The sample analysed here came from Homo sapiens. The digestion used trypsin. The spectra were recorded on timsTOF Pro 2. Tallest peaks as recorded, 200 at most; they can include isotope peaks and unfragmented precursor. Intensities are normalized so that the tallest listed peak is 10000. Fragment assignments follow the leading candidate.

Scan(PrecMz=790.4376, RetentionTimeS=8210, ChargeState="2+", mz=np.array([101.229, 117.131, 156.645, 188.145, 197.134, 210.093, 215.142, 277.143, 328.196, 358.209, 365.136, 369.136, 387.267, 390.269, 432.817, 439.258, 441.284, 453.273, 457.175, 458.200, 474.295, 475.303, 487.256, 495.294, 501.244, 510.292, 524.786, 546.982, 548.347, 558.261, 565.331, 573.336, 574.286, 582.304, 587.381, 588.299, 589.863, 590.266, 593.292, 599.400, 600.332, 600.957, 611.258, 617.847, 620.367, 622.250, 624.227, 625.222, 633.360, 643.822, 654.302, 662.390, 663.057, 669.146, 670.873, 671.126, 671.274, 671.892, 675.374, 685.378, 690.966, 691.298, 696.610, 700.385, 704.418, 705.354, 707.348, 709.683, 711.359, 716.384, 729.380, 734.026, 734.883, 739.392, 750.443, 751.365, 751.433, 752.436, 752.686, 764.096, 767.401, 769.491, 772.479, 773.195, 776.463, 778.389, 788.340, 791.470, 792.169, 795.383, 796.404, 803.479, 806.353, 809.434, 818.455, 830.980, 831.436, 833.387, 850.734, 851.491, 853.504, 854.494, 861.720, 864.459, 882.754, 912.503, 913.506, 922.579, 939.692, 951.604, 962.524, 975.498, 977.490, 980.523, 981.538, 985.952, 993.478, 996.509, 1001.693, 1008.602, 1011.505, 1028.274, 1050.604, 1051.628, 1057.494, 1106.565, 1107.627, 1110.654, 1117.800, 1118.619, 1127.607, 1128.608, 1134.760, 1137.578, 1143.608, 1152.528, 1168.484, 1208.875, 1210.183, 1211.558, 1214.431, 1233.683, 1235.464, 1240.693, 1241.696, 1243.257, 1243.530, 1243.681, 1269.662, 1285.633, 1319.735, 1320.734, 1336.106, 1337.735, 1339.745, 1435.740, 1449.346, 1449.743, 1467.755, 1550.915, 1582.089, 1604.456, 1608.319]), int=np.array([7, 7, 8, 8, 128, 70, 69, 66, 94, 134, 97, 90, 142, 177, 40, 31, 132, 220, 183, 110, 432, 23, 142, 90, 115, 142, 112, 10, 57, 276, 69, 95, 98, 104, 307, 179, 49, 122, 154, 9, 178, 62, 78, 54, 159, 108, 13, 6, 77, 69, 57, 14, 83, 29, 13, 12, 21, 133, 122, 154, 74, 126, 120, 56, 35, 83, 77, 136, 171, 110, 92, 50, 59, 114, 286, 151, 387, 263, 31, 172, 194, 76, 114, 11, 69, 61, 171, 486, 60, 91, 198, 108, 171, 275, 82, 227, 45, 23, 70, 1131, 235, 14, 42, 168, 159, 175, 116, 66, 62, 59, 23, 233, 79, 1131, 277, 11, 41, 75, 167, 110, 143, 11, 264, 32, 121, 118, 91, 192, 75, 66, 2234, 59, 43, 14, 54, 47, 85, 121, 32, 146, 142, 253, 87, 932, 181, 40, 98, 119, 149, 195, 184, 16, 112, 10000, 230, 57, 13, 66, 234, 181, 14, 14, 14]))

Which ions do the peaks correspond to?
- 1337.735: y11
- 1127.607: y9
- 851.491: y7
- 980.523: y8
- 1240.693: y10
- 474.295: y4
- 587.381: y5
- 750.443: y6
- 1319.735: y11-H2O
- 1241.696: y10 iso1
- 588.299: PLFET internal
- 600.332: b5
- 711.359: b6-H2O
- 387.267: y3
- 358.209: PLF internal
- 1106.565: b9
- 729.380: b6
- 1449.743: y12-NH3
- 1128.608: y9 iso1
- 993.478: b8
- 475.303: y4 iso1
- 962.524: y8-H2O
- 1320.734: y11-H2O iso1

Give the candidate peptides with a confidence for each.
LEPLFETYLSVLR [99%]

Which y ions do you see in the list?
y3, y4, y5, y6, y7, y8, y9, y10 and y11.

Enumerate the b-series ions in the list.
b5, b6, b8 and b9.

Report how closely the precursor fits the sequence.
-3.2 ppm, based on a calculated m/z of 790.4401.